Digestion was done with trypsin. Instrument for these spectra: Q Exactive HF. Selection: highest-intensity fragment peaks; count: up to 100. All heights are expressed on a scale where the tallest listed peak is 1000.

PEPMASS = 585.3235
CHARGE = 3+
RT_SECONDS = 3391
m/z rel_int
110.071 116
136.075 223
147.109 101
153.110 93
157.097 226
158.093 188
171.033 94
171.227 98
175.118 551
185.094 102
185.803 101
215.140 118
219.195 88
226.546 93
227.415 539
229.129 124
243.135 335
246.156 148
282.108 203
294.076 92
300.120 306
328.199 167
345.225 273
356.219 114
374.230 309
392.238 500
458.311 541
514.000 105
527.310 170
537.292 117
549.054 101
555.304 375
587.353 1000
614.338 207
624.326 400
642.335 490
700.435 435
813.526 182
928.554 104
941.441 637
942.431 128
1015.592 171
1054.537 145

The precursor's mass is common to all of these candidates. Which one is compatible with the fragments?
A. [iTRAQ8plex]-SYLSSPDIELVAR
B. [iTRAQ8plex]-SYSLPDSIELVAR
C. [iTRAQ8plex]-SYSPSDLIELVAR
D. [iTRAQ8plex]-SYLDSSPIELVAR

Answer: C, [iTRAQ8plex]-SYSPSDLIELVAR.

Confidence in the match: 99%
Interpreted peaks:
* 587.35 = y5
* 941.44 = b6
* 175.12 = y1
* 458.31 = y4
* 392.24 = b1
* 642.34 = b3
* 700.44 = y6
* 624.33 = b3-18
* 555.30 = b2
* 243.14 = int. IE
* 300.12 = int. PSD
* 345.23 = y3
* 157.10 = int. SP-28
* 136.08 = Imm-Y
* 614.34 = a3
* 282.11 = int. PSD-18
* 158.09 = y1-17
* 813.53 = y7
* 1015.59 = y9
* 527.31 = a2
* 328.20 = y3-17
* 246.16 = y2
* 1054.54 = b7
* 229.13 = y2-17
* 215.14 = int. IE-28
* 537.29 = b2-18
* 356.22 = int. LIE
* 928.55 = y8
* 185.09 = int. SP